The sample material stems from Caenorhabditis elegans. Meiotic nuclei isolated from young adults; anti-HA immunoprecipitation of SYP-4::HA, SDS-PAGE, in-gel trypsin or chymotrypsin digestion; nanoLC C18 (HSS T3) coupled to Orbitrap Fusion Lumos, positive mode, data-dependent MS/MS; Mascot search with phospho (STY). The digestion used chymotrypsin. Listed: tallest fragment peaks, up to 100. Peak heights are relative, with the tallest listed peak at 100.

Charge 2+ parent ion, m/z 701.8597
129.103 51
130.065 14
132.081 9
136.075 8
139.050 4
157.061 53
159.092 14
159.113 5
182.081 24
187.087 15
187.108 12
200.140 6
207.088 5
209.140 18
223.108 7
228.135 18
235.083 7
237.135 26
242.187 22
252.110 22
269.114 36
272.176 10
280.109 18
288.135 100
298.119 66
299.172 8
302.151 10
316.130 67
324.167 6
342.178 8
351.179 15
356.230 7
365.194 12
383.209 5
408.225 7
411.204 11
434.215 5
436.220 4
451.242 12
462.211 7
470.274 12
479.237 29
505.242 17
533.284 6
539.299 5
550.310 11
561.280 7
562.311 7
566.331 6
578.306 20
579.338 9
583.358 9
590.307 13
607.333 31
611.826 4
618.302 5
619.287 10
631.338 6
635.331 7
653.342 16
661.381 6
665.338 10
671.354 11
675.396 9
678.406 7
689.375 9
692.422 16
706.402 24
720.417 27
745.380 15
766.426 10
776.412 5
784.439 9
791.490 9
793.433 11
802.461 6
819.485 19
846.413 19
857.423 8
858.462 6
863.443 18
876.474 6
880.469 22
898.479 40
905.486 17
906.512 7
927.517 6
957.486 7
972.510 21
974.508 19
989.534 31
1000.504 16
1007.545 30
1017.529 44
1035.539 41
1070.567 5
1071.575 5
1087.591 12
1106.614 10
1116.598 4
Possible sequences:
1) EWLKNLNHVSY (confidence 99%)
Modifications: none | Chemical formula: C65H95N17O18 | Monoisotopic mass: 1401.7041 Da | Precursor mass error: +0.5 ppm | Bonds covered: 9 of 10 | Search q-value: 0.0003 | Protein: Glutamate dehydrogenase (gdh-1, Q23621) | Measured neutral mass: 1401.705 Da | Order taken from the database: E1-W2
Peaks accounted for: 136.075 (imm Y) | 159.092 (imm W) | 159.113 (internal VS-28) | 182.081 (y1) | 187.108 (internal VS) | 200.140 (internal NL-28) | 209.140 (internal HV-28) | 228.135 (internal NL) | 237.135 (internal HV) | 242.187 (internal LK) | 252.110 (internal NH) | 269.114 (y2) | 288.135 (a2) | 298.119 (b2-18) | 316.130 (b2) | 324.167 (internal HVS) | 342.178 (internal NLN) | 351.179 (internal NHV) | 356.230 (internal LKN) | 365.194 (internal LNH) | 411.204 (b3-18) | 470.274 (internal KNLN) | 479.237 (internal NLNH) | 505.242 (y4) | 539.299 (b4-18) | 619.287 (y5) | 653.342 (b5-18) | 671.354 (b5) | 766.426 (b6-18) | 784.439 (b6) | 846.413 (y7) | 880.469 (b7-18) | 898.479 (b7) | 957.486 (y8-17) | 974.508 (y8) | 1007.545 (a8) | 1017.529 (b8-18) | 1035.539 (b8) | 1070.567 (y9-17) | 1071.575 (y9-17 13C) | 1087.591 (y9) | 1116.598 (b9-18)